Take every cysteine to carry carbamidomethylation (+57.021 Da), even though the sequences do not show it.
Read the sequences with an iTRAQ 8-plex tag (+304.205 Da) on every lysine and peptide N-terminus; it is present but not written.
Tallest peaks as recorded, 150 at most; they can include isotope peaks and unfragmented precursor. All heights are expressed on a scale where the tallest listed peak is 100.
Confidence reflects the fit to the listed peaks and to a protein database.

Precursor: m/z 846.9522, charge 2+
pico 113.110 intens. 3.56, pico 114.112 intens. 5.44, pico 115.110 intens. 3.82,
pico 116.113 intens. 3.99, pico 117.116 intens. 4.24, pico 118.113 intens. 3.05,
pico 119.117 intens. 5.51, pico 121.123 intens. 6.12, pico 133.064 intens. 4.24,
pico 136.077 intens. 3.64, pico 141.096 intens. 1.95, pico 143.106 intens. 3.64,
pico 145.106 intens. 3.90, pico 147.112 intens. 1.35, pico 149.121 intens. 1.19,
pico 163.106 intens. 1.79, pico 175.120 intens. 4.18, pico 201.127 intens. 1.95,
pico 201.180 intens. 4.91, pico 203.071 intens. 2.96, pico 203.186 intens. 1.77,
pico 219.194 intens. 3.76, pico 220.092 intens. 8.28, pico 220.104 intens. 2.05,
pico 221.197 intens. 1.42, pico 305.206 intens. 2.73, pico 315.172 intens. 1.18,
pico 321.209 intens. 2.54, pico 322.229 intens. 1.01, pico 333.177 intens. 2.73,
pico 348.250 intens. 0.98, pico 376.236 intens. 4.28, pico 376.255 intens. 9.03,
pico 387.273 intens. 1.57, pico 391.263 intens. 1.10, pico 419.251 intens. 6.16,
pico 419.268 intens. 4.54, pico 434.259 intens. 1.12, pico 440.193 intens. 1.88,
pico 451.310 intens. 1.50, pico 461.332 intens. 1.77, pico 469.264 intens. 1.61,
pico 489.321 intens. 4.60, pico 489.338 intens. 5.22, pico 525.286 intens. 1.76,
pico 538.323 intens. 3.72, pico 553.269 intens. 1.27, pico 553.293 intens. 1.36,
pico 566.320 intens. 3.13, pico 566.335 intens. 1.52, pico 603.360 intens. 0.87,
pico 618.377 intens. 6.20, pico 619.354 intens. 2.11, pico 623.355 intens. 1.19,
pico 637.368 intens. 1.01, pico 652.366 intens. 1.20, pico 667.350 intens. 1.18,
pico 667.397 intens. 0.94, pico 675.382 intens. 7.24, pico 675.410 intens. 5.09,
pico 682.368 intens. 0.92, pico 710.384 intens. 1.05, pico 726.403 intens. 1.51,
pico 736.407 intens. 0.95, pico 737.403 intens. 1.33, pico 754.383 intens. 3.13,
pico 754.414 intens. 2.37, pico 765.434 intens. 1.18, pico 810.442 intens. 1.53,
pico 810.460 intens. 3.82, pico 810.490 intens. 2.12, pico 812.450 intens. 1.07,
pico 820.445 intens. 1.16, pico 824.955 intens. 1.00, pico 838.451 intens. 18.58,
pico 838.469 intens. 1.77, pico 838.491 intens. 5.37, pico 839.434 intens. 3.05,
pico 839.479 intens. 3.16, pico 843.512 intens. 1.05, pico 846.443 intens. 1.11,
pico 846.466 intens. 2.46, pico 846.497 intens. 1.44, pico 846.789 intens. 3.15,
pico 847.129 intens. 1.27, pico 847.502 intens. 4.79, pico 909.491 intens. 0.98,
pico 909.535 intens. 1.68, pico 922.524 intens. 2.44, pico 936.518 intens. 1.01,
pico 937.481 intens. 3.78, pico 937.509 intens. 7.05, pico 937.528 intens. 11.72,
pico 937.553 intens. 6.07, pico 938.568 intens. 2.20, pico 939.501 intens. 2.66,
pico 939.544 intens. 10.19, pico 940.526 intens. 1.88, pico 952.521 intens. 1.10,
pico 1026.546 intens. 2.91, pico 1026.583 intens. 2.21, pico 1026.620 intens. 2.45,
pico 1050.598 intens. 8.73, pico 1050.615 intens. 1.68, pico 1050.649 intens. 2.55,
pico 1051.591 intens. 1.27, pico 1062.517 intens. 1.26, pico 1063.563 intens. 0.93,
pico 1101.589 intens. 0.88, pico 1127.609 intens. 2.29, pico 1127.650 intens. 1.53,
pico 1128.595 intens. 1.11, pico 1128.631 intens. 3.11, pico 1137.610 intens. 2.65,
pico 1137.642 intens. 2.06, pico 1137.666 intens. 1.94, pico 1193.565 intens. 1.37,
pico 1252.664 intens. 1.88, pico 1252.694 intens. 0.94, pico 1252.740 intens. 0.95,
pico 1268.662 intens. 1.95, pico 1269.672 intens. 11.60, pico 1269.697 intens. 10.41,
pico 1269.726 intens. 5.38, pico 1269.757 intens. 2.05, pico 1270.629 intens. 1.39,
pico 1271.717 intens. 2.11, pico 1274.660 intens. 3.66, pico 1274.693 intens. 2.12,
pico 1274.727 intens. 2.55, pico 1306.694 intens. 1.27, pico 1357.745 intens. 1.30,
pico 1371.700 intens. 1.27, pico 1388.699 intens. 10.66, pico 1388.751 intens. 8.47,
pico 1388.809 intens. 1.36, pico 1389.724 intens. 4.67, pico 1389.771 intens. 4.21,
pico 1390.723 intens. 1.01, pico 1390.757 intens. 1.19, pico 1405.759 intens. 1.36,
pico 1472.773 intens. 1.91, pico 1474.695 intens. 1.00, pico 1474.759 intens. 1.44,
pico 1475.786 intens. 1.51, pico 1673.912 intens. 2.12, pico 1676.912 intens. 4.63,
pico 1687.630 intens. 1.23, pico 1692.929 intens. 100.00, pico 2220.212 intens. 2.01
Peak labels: 1692.929 precursor | 1388.699 b10-17 | 939.544 y8 | 419.251 b1 | 119.117 reporter ion | 114.112 reporter ion | 1389.724 b10-17 isotope | 117.116 reporter ion | 175.120 y1 | 116.113 reporter ion | 115.110 reporter ion | 538.323 a2 | 113.110 reporter ion | 566.320 b2 | 1128.631 y10 isotope | 118.113 reporter ion | 922.524 y8-17 | 754.414 b4 | 1127.609 y10 | 1026.583 y9 | 1274.693 y11 | 838.469 precursor-17^2 | 387.273 y3 | 726.403 a4 | 1193.565 b8 | 1405.759 b10 | 737.403 b4-17 | 1306.694 b9 | 1062.517 b7 | 667.350 b3 | 1128.595 y10 isotope | 391.263 a1 | 1390.723 b10-17 2nd isotope | 736.407 b4-18
Proposed peptides:
* NFTSPPNMIVIR (prob. 0.90)
Modified residues: only the fixed ones; Elemental formula: C69[13C]7H125N20[15N]O20S; Monoisotopic mass: 1691.9336 Da; Precursor error: -25.8 ppm; Intensity explained: 37%; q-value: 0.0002; Organism: Arachis hypogaea; Residues whose order the peaks leave open: P5-N7

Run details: The material is from Arachis hypogaea. The sample: run type: fraction series; material: shell; extract: high-pH reversed-phase peptide fraction; itraq channels: mixed treatment conditions. The protease used was trypsin. Acquired on TripleTOF 5600.